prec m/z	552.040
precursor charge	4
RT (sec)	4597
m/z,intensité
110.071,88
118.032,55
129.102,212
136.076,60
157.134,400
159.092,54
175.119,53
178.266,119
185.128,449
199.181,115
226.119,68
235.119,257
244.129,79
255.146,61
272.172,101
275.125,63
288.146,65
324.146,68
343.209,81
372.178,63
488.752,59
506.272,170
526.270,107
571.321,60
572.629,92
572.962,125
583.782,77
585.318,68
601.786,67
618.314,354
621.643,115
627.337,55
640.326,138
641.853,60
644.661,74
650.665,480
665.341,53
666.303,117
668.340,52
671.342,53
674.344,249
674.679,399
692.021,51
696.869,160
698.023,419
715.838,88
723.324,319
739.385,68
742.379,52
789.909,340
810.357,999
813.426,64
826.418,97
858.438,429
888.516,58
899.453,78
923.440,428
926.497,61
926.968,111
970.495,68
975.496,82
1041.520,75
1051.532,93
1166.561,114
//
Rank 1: LAAPHHWLLDKLSGC(+57.02)YAPR
Chance of being right: 99%
Competing matches: -
Mods: carbamidomethylation on C15; Monoisotopic mass: 2204.1313 Da; Intensity explained: 81%; Bond coverage: 18 of 18; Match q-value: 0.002; From protein: Small ribosomal subunit protein eS4B (RPS4B, P0CX36); Neutral mass: 2204.131 Da
Fragment matches: 175.119 y1 +R, 272.172 y2 +P, 343.209 y3 +A, 506.272 y4 +Y, 666.303 y5 +C(+57.02), 723.324 y6 +G, 810.357 y7 +S, 923.440 y8 +L, 1051.532 y9 +K, 526.270 y9²⁺, 1166.561 y10 +D, 583.782 y10²⁺, 640.326 y11²⁺ +L, 696.869 y12²⁺ +L, 789.909 y13²⁺ +W, 858.438 y14²⁺ +H, 572.629 y14³⁺, 926.968 y15²⁺ +H, 618.314 y15³⁺, 975.496 y16²⁺ +P, 650.665 y16³⁺, 674.344 y17³⁺ +A, 698.023 y18³⁺ +A, 185.128 b2 +LA, 627.337 b6, 926.497 b8 +WL, 641.853 b11²⁺ +LDK, 255.146 y2-NH3, 157.134 a2, 235.119 internal PH, 244.129 internal DK, 275.125 internal HH, 324.146 internal HW, 372.178 internal PHH, 671.342 internal PHHWL, 110.071 imm(H), 136.076 imm(Y), 159.092 imm(W), 572.962 y14³⁺ iso1, 674.679 y17³⁺ iso1

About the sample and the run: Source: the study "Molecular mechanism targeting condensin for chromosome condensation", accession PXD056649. Source organism: Saccharomyces cerevisiae. Sample details: material: recombinant full-length Sgo1 with condensin holo-complex; treatment: BS3 crosslinking; extract: gel band, GluC then trypsin digest. Protein digestion was performed with trypsin. The measurements were made on Orbitrap Fusion Lumos.